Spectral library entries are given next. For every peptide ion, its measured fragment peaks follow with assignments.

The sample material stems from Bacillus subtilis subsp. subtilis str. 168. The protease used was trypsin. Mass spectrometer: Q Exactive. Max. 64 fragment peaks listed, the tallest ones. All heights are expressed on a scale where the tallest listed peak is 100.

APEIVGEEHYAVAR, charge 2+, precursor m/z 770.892
[102.055,9] immonium E,[129.102,7],
[141.103,27] a2,[157.134,8],
[169.098,29] b2,[175.119,7] y1,
[197.129,11],[212.004,12],
[212.029,9],[227.102,43] internal PE,
[280.130,5] b3-H2O,[298.140,60] b3,
[304.978,5],[340.187,21] internal PEI,
[349.367,5],[383.230,16] a4,
[411.223,16] b4,[416.261,10] y4,
[482.294,11],[579.326,12] y5,
[716.389,8] y6,[845.427,11] y7,
[934.486,6],[974.463,10] y8,
[1031.491,100] y9,[1130.569,56] y10,
[1372.700,9] y12
Assignment confidence: very high